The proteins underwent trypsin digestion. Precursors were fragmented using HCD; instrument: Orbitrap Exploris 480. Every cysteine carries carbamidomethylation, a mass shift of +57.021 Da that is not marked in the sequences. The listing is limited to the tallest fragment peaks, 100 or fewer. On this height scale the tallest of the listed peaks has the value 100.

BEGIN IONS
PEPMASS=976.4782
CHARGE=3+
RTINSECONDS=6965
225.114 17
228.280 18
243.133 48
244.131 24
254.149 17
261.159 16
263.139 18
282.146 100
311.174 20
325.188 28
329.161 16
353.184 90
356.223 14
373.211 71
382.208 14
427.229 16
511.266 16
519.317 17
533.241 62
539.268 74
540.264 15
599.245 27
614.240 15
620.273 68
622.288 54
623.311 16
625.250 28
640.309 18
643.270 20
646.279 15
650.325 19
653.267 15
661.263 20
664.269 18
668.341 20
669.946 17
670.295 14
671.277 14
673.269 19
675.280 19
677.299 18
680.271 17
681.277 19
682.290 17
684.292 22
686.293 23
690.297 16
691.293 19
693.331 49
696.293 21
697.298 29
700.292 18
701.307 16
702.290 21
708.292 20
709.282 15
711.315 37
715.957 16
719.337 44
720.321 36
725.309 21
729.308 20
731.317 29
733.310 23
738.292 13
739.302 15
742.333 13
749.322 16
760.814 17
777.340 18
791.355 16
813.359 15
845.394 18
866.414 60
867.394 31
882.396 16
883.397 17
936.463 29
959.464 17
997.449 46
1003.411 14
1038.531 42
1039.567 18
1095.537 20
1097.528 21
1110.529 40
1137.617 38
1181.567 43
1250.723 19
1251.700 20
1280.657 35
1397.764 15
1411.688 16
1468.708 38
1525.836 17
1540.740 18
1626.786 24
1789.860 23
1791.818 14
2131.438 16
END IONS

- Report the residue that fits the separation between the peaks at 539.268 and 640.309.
  Here the gap is 101.041, a match for threonine (T) with its residue mass of 101.048.

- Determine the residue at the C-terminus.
  Lysine [K].

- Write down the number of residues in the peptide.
  28 residues long.

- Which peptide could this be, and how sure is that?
  [Gln->pyro-Glu]-QVAAWTAATAAIYSAGMVALMFVSCPEK
Estimated confidence: secure

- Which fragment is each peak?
  373.211 y3 | 533.241 y4 | 620.273 y5 | 719.337 y6 | 866.414 y7 | 997.449 y8 | 1110.529 y9 | 1181.567 y10 | 1280.657 y11 | 1411.688 y12 | 1468.708 y13 | 1626.786 y15 | 1789.860 y16 | 282.146 b3 | 353.184 b4 | 539.268 b5 | 640.309 b6 | 622.288 b6-H2O | 693.331 b7-H2O | 936.463 b10-H2O | 254.149 a3 | 325.188 a4 | 511.266 a5 | 244.131 internal TAA | 329.161 internal AAW

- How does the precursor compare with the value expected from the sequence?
  Calculated m/z: 976.4762; error: +2.1 ppm.

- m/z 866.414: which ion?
  m/z 866.414 represents y7, namely the last 7 residues (FVSCPEK), charge 1+.

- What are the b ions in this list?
  b3, b4, b5 and b6.